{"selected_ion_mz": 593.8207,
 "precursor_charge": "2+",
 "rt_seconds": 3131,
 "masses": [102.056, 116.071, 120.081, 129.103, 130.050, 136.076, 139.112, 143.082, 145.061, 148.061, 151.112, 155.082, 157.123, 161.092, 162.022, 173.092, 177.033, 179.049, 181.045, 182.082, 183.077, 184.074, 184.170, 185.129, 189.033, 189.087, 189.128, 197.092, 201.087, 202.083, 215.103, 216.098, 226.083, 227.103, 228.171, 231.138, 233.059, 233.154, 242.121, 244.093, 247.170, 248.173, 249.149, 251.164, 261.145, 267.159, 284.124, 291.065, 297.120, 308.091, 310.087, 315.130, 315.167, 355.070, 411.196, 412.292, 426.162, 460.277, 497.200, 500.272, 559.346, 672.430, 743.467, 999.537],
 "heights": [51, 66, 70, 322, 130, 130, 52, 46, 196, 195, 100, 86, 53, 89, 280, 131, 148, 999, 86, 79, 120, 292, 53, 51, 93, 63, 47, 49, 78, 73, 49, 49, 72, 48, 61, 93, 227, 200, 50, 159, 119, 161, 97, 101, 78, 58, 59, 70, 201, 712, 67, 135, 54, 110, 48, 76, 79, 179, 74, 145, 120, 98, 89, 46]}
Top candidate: EANEALVKALE
How sure: 99%
Modified residues: none; Elemental formula: C51H87N13O19; Error: +2.3 ppm; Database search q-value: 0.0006; From protein: ATP synthase F(1) complex subunit delta, mitochondrial (Atp5f1d, Q9D3D9); Protein positions: 158-168; Taxon: Mus musculus; Order not fixed by the main ion series: E1-A2, K8-A9
Fragment matches:
102.056	a1
130.050	y1-H2O
148.061	y1
173.092	a2
183.077	b2-H2O
201.087	b2
261.145	y2
297.120	b3-H2O
315.130	b3
412.292	internal-ALVK
426.162	b4-H2O
460.277	y4
497.200	b5-H2O
559.346	y5
672.430	y6
743.467	y7

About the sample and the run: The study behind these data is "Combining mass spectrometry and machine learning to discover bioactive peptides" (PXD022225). The sample comes from Mus musculus. Note that the peptides were measured with no protease digestion. Which fragmentation method? HCD.